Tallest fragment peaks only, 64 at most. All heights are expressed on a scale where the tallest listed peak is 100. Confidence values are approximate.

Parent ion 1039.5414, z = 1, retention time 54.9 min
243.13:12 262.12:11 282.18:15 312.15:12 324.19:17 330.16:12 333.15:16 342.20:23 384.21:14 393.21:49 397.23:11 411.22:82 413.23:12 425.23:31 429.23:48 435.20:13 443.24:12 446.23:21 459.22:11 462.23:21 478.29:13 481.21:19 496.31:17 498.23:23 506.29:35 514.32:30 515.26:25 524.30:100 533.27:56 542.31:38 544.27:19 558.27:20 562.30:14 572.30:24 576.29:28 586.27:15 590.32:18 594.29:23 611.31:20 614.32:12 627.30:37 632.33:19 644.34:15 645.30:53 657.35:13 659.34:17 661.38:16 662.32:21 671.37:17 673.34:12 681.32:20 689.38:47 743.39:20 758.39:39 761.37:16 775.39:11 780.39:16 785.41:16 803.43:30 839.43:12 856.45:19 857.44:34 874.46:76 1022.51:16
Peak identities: 498.23: y4, 611.31: y5, 243.13: b2, 342.20: b3, 429.23: b4, 542.31: b5, 689.38: b6, 803.43: b7, 874.46: b8, 333.15: y3-H2O, 481.21: y4-NH3, 594.29: y5-NH3, 681.32: y6-NH3, 780.39: y7-NH3, 411.22: b4-H2O, 524.30: b5-H2O, 671.37: b6-H2O, 785.41: b7-H2O, 856.45: b8-H2O, 857.44: b8-NH3, 514.32: a5, 661.38: a6, 1022.51: precursor-NH3, 262.12: FN internal, 462.23: SLFN internal
Ranking:
1) EIVSLFNAF 0.99
Elemental formula: C50H74N10O14 | Theoretical neutral mass: 1038.5386 Da | Share of listed intensity explained: 49% | Bonds covered: 7 of 8 | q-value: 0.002

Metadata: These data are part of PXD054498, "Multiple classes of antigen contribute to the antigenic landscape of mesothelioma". Species of origin: Homo sapiens. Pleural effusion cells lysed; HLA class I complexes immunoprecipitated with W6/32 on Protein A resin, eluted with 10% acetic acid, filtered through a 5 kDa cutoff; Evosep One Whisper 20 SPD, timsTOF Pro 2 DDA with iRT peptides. Conditions of this sample: material: pleural effusion cells; clinical group: epithelioid malignant pleural mesothelioma; extract: HLA class I peptides (W6/32 immunoprecipitation). The spectra come from peptides that were not subjected to protease digestion. Measured on Bruker Daltonics timsTOF series.